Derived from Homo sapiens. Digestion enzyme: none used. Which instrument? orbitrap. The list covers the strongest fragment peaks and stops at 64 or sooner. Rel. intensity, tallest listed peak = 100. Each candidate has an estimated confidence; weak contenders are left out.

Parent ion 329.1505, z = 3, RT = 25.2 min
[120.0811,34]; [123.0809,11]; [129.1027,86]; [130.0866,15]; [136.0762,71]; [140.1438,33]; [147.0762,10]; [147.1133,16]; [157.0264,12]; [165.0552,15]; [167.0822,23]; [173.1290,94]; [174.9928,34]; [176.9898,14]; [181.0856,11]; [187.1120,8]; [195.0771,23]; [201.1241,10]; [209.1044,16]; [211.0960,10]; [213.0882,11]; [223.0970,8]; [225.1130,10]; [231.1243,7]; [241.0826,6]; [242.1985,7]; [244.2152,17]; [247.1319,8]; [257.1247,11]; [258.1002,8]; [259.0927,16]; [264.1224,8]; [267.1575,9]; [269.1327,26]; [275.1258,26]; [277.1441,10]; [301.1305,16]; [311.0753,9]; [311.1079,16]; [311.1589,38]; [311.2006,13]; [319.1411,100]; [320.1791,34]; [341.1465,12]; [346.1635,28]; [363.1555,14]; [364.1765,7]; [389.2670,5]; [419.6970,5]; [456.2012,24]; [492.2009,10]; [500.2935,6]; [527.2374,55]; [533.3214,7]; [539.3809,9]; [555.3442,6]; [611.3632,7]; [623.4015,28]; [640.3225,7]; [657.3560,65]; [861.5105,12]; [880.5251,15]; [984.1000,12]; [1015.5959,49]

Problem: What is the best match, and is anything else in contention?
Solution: EESIAHHY
How sure: secure, 99%
Not ruled out: n/a

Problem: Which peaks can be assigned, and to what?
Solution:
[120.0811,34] [unknown]; [123.0809,11] [unknown]; [129.1027,86] [unknown]; [130.0866,15] [unknown]; [136.0762,71] [Y immonium]; [140.1438,33] [unknown]; [147.0762,10] [unknown]; [147.1133,16] [unknown]; [157.0264,12] [unknown]; [165.0552,15] [unknown]; [167.0822,23] [unknown]; [173.1290,94] [unknown]; [174.9928,34] [unknown]; [176.9898,14] [unknown]; [181.0856,11] [unknown]; [187.1120,8] [unknown]; [195.0771,23] [unknown]; [201.1241,10] [unknown]; [209.1044,16] [unknown]; [211.0960,10] [unknown]; [213.0882,11] [unknown]; [223.0970,8] [unknown]; [225.1130,10] [unknown]; [231.1243,7] [unknown]; [241.0826,6] [b2-H2O+]; [242.1985,7] [unknown]; [244.2152,17] [unknown]; [247.1319,8] [unknown]; [257.1247,11] [unknown]; [258.1002,8] [unknown]; [259.0927,16] [b2+]; [264.1224,8] [y4++]; [267.1575,9] [unknown]; [269.1327,26] [unknown]; [275.1258,26] [unknown]; [277.1441,10] [unknown]; [301.1305,16] [y2-H2O+]; [311.0753,9] [unknown]; [311.1079,16] [unknown]; [311.1589,38] [unknown]; [311.2006,13] [unknown]; [319.1411,100] [y2+]; [320.1791,34] [unknown]; [341.1465,12] [unknown]; [346.1635,28] [AHH internal]; [363.1555,14] [unknown]; [364.1765,7] [y6++]; [389.2670,5] [unknown]; [419.6970,5] [y7-H2O++]; [456.2012,24] [y3+]; [492.2009,10] [unknown]; [500.2935,6] [unknown]; [527.2374,55] [y4+]; [533.3214,7] [unknown]; [539.3809,9] [unknown]; [555.3442,6] [unknown]; [611.3632,7] [unknown]; [623.4015,28] [unknown]; [640.3225,7] [y5+]; [657.3560,65] [unknown]; [861.5105,12] [unknown]; [880.5251,15] [unknown]; [984.1000,12] [unknown]; [1015.5959,49] [unknown]

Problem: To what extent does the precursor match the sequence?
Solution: With a calculated m/z of 329.1506, the error comes to -0.4 ppm.

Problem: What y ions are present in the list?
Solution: y2, y3, y4, y5 and y6.